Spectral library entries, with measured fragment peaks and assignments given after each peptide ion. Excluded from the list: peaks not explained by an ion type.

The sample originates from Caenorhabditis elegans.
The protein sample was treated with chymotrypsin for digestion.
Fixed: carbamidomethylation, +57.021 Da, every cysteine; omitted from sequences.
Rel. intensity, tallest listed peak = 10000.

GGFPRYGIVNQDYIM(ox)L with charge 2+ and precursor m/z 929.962
mz 215.1388 y 3975 label y2-64
mz 243.1085 y 989 label internal NQ
mz 244.0916 y 584 label internal QD
mz 261.1267 y 1613 label y2-18
mz 279.0981 y 570 label internal DY
mz 279.1366 y 4202 label y2
mz 328.2241 y 775 label y3-64
mz 358.1355 y 1356 label internal NQD
mz 392.2200 y 556 label y3
mz 424.1874 y 973 label internal YIM(ox)
mz 521.2022 y 585 label internal NQDY
mz 522.2684 y 725 label b10-18^2
mz 678.3371 y 545 label b6
mz 735.3531 y 614 label b7
mz 820.4467 y 1970 label a8
mz 848.4420 y 2106 label b8
mz 919.5165 y 2117 label a9
mz 947.5095 y 3557 label b9
mz 1061.5570 y 1509 label b10
mz 1161.6158 y 1256 label a11
mz 1189.6132 y 624 label b11
mz 1287.6163 y 688 label b12-17
mz 1304.6384 y 10000 label b12
mz 1439.7086 y 990 label a13
mz 1467.7030 y 2072 label b13
mz 1552.7911 y 4387 label a14
mz 1580.7825 y 906 label b14
Reliability: almost certain, 99%

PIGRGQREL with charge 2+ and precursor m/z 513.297
mz 183.1494 y 8897 label a2
mz 211.1444 y 2065 label b2
mz 243.1341 y 804 label y2-18
mz 374.7146 y 975 label b7-17^2
mz 400.2201 y 1494 label y3-17
mz 464.7709 y 1024 label y8^2
mz 602.3270 y 3216 label y5
mz 765.4496 y 2966 label b7
mz 798.4216 y 10000 label y7-17
mz 815.4488 y 2196 label y7
mz 866.4984 y 1808 label a8
mz 877.4643 y 2489 label b8-17
mz 894.4907 y 3803 label b8
mz 911.5059 y 4653 label y8-17
Reliability: almost certain, 99%